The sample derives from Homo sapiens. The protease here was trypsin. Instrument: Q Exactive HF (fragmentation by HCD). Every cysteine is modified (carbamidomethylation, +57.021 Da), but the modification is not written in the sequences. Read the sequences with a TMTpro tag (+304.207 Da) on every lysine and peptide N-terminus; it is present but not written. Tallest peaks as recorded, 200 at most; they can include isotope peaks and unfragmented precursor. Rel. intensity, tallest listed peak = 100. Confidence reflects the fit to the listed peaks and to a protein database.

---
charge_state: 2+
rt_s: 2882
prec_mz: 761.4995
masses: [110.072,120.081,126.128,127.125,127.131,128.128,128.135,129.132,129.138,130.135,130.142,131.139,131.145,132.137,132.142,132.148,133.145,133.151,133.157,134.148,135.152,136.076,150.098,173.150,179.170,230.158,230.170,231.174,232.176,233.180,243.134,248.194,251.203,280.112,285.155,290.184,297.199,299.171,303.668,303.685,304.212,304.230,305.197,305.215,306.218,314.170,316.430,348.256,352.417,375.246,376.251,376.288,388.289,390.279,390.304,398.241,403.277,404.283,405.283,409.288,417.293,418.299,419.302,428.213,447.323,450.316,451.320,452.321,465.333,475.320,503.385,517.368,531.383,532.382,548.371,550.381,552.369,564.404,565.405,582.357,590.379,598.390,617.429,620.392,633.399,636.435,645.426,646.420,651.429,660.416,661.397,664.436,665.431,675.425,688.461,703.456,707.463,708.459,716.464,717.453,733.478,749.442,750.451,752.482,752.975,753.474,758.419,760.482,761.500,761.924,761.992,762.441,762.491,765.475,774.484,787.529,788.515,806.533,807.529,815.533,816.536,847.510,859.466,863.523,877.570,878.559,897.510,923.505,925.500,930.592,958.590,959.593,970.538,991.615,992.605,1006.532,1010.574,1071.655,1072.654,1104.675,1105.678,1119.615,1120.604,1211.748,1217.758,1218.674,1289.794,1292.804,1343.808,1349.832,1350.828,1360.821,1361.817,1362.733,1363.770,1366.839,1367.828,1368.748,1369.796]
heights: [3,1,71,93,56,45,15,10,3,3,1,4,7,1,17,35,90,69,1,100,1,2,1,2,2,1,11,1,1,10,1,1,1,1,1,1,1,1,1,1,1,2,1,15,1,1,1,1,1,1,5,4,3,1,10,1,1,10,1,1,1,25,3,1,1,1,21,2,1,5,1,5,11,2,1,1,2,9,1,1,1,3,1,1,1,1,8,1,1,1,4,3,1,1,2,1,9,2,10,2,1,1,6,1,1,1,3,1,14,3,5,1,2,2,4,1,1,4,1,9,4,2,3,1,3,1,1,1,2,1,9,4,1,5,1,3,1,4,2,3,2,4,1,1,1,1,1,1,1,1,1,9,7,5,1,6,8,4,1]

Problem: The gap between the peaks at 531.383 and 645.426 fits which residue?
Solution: The separation is 114.043, consistent with asparagine (N) at residue mass 114.043.

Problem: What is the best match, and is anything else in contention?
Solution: LINAVE[Methyl]LK - 0.90

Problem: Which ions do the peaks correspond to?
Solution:
y1 451.320
y2 564.404
y3 707.463
y4 806.533
y5 877.570
y6 991.615
b1 418.299
b2 531.383
b3 645.426
b4 716.464
b5 815.533
b6 958.590
y4-H2O 788.515
a1 390.304
a2 503.385
a3 617.429
a6 930.592
p++ 761.500
int. VE[Methyl] 243.134
int. NAV 285.155
int. INA 299.171
int. AVE[Methyl] 314.170
int. INAV 398.241
int. NAVE[Methyl] 428.213
cleaved tag 305.215
tag reporter 126.128
tag reporter 127.125
tag reporter 127.131
tag reporter 128.128
tag reporter 128.135
tag reporter 129.132
tag reporter 129.138
tag reporter 130.135
tag reporter 130.142
tag reporter 131.139
tag reporter 131.145
tag reporter 132.137
tag reporter 132.142
tag reporter 132.148
tag reporter 133.145
tag reporter 133.151
tag reporter 133.157
tag reporter 134.148
tag reporter 135.152
cleaved tag isotope 306.218
b1 isotope 419.302
y1 isotope 452.321
b2 isotope 532.382
y2 isotope 565.405
y4 isotope 807.529
b5 isotope 816.536
b6 isotope 959.593

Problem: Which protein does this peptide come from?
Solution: Methionine--tRNA ligase, cytoplasmic (MARS1, P56192), residues 424 to 431.